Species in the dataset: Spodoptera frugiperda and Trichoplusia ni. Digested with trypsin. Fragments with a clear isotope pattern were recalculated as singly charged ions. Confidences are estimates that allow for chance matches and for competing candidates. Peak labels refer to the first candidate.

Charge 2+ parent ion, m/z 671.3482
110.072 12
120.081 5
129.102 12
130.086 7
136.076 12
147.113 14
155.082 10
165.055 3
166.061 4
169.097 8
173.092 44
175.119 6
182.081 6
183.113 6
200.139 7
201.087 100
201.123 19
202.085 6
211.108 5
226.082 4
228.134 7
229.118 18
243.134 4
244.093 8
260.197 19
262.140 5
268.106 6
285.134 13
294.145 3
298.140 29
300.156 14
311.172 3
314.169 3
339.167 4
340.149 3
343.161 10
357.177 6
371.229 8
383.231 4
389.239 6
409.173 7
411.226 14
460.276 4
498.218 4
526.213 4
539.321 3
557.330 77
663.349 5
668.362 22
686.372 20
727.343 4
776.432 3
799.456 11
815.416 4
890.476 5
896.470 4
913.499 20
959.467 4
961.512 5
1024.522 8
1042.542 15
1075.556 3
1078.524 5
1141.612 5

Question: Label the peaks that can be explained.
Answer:
y(1): 147.113
y(2): 260.197
y(3): 389.239
y(4): 460.276
y(5): 557.330
y(6): 686.372
y(7): 799.456
y(8): 913.499
y(9): 1042.542
y(10): 1141.612
b(2): 201.087
b(3): 300.156
y(1)-H2O: 129.102
y(1)-NH3: 130.086
y(3)-H2O: 371.229
y(5)-H2O: 539.321
y(6)-H2O: 668.362
y(8)-NH3: 896.470
y(9)-H2O: 1024.522
b(5)-NH3: 526.213
a(2): 173.092
int. PA: 169.097
int. NI-CO: 200.139
int. EV-CO: 201.123
int. EV-H2O: 211.108
int. EN-H2O: 226.082
int. NI: 228.134
int. EV: 229.118
int. IE: 243.134
int. EN: 244.093
int. EPA: 298.140
int. AEL: 314.169
int. ENI-H2O: 339.167
int. VEN: 343.161
int. ENI: 357.177
int. IEPA: 411.226

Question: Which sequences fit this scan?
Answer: AEVENIEPAELK
ID confidence: 99%

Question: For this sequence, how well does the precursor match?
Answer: The expected m/z is 671.3485, making the error -0.4 ppm.

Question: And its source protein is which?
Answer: SFRICE_000167 (SFRICE_000167, A0A2H1V6Z2, Spodoptera frugiperda), residues 34 to 45 (not unique: other genes encoding it, 1).

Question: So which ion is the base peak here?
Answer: Peak at m/z 201.087, assigned b(2): the first 2 residues (AE), charge 1+.